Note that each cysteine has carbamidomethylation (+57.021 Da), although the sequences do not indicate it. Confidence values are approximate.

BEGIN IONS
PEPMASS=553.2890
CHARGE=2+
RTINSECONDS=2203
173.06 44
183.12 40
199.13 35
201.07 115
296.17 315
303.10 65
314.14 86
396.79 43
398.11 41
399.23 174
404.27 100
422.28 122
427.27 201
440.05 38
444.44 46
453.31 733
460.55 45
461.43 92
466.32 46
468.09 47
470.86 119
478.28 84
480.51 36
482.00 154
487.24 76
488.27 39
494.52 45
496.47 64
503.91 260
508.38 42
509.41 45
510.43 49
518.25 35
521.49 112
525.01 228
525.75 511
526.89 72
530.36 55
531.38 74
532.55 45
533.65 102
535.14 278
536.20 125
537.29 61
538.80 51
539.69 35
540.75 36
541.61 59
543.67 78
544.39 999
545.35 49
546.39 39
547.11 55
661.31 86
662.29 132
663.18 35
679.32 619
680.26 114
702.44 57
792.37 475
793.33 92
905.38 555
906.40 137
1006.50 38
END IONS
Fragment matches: a2 = 173.06, b2-H2O = 183.12, b2 = 201.07, b3-H2O = 296.17, y2 = 303.10, b3 = 314.14, y6^2 = 396.79, y3 = 404.27, b4 = 427.27, y7^2 = 453.31, b8^2 = 470.86, y8^2 = 503.91, precursor-H2O^2 = 544.39, y5-H2O = 661.31, y5-NH3 = 662.29, y5-NH3 iso1 = 663.18, y5 = 679.32, y5 iso1 = 680.26, b6 = 702.44, y6 = 792.37, y6 iso1 = 793.33, y7 = 905.38, y7 iso1 = 906.40, y8 = 1006.50
Peptide call: VTLIQM[Oxidation]THF (very high)
Modifications: oxidation on M6
Molecular formula: C50H80N12O14S
Theoretical neutral mass: 1104.5638 Da
Precursor mass error: -0.3 ppm
Share of listed intensity explained: 61%
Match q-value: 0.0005
Cleavage: one end was not made by the enzyme
Residues the ladder does not order: Q5-M6

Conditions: Sample conditions: run type: standard; material: synthetic tryptic peptide pool. Precursors were fragmented using CID; instrument: Orbitrap Fusion ETD. Fragment tolerance: 0.5 m/z. No biological sample was used; the peptides were synthesised.